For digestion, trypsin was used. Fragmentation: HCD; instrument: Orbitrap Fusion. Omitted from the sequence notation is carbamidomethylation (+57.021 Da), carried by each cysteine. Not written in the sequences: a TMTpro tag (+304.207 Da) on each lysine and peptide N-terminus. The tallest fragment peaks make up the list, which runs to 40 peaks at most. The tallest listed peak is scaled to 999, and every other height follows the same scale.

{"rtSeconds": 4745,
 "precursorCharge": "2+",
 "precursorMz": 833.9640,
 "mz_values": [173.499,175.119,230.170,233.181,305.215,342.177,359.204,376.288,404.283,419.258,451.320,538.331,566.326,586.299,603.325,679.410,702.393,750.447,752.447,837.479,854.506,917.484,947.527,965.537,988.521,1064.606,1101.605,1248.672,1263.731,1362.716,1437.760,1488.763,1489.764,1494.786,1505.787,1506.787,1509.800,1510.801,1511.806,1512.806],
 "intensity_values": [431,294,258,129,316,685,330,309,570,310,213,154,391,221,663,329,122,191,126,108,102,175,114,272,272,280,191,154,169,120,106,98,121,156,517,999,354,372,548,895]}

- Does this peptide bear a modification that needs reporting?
  None.

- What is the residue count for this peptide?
  Length: 12 residues.

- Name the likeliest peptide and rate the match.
  #1 NFLASQVPFPSR, probability 0.99

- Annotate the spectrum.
  y1 = 175.119 | cleaved tag = 305.215 | y3-NH3 = 342.177 | y3 = 359.204 | b1 = 419.258 | a2 = 538.331 | b2 = 566.326 | y5-NH3 = 586.299 | y5 = 603.325 | b3 = 679.410 | y6 = 702.393 | b4 = 750.447 | b5 = 837.479 | y8 = 917.484 | b6-H2O = 947.527 | b6 = 965.537 | y9 = 988.521 | b7 = 1064.606 | y10 = 1101.605 | y11 = 1248.672

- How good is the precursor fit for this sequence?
  Calculated m/z 833.9654 implies an error of -1.7 ppm.

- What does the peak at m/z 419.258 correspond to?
  You are looking at b1 at m/z 419.258, which corresponds to the first residue (N), charge 1+.

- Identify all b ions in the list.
  b1, b2, b3, b4, b5, b6 and b7.